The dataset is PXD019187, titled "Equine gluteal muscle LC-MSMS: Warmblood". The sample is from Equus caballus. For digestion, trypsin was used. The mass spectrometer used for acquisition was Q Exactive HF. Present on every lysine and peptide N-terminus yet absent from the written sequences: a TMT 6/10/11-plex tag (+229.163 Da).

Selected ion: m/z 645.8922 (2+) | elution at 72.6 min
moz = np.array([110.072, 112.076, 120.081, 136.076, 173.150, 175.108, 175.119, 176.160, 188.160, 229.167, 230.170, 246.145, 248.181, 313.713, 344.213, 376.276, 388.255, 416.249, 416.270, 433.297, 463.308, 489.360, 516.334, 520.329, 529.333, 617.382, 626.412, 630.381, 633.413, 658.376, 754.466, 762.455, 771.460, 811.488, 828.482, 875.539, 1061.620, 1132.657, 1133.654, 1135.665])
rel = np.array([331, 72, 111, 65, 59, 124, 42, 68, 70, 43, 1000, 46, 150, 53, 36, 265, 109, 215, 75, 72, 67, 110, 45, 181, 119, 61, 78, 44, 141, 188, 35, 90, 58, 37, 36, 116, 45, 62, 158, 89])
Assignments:
376.276 y1 +K
463.308 y2 +S
520.329 y3 +G
633.413 y4 +L
762.455 y5 +E
875.539 y6 +L
416.249 b1 +W
529.333 b2 +L
658.376 b3 +E
771.460 b4 +L
828.482 b5 +G
388.255 a1
630.381 a3
230.170 intact tag
Peptide: WLELGSK (99%)
PTMs: only the fixed ones
Chemical formula: C55[13C]8H101N11[15N]2O15
Theoretical neutral mass: 1289.7749 Da
Precursor error: -3.9 ppm
Share of listed intensity explained: 55%
Bonds covered: 6 of 6
Source protein: Myosin-binding protein C, fast-type (MYBPC2, A0A3Q2KR66)
Residues: 162-168
Observed mass: 1289.770 Da
Stretches of unproven order: none